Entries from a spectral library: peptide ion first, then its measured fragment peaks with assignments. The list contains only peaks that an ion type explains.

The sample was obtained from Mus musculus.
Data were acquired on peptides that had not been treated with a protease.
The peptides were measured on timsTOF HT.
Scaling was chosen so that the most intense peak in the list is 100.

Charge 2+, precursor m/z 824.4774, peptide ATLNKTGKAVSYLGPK
  268.167=14.5 "b3-H2O"
  383.188=16.0 "b4-NH3"
  400.214=22.4 "b4"
  511.289=18.7 "b5-NH3"
  528.316=24.6 "b5"
  577.329=21.2 "y5"
  611.352=15.2 "b6-H2O"
  615.865=14.7 "y12-H2O²⁺"
  629.363=42.7 "b6"
  681.888=40.2 "y13²⁺"
  738.430=29.9 "y14²⁺"
  751.420=13.8 "b15²⁺"
  788.955=13.8 "y15²⁺"
  815.459=10.2 "precursor-H2O²⁺"
  815.963=100.0 "precursor-NH3²⁺"
  834.463=13.3 "y8"
  962.560=11.1 "y9"
  984.582=13.5 "b10"
  1019.586=51.8 "y10"
  1120.637=50.4 "y11"
Confidence: near certain

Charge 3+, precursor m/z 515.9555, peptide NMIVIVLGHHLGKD
  246.092=6.3 "b2"
  359.174=21.4 "b3"
  432.244=12.7 "y4"
  488.273=36.3 "y9²⁺"
  544.815=88.3 "y10²⁺"
  569.305=18.8 "y5"
  585.347=6.9 "y11-H2O²⁺"
  594.353=100.0 "y11²⁺"
  650.889=64.2 "y12²⁺"
  651.396=66.2 "y12²⁺ iso1"
  652.382=6.9 "b6-H2O"
  716.407=10.6 "y13²⁺"
  763.392=11.7 "y7"
  876.477=40.0 "y8"
  975.531=6.5 "y9"
Confidence: near certain

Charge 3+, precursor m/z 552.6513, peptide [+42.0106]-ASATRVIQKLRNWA
  330.186=6.2 "y5²⁺"
  385.720=12.0 "y6-NH3²⁺"
  394.234=6.6 "y6²⁺"
  514.968=38.8 "y13³⁺"
  529.273=20.7 "b5"
  546.278=19.0 "y4"
  546.644=13.5 "precursor-H2O³⁺"
  546.982=14.8 "precursor-H2O³⁺ iso1"
  628.342=24.0 "b6"
  642.391=8.7 "y10²⁺"
  659.363=52.0 "y5"
  684.396=11.2 "y11-NH3²⁺"
  728.434=50.0 "y12²⁺"
  741.421=12.4 "b7"
  771.950=100.0 "y13²⁺"
  787.459=23.7 "y6"
  915.512=23.0 "y7"
Confidence: near certain

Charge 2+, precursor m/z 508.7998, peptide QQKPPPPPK
  240.100=3.0 "b2-NH3"
  329.689=9.7 "b6-H2O²⁺"
  341.220=29.2 "y3"
  367.207=2.9 "b3-H2O"
  378.214=5.2 "b7-H2O²⁺"
  378.699=3.4 "b7-NH3²⁺"
  420.264=2.9 "y4-H2O"
  436.257=5.0 "y8-NH3²⁺"
  438.270=21.7 "y4"
  464.260=3.3 "b4-H2O"
  465.249=19.9 "b4-NH3"
  482.276=5.4 "b4"
  499.796=100.0 "precursor-H2O²⁺"
  500.291=87.9 "precursor-NH3²⁺"
  535.324=26.2 "y5"
  561.309=3.3 "b5-H2O"
  562.303=13.2 "b5-NH3"
  632.377=72.3 "y6"
  658.370=4.7 "b6-H2O"
  659.348=2.6 "b6-NH3"
  756.398=13.4 "b7-NH3"
  760.472=25.9 "y7"
  773.434=3.5 "b7"
Confidence: near certain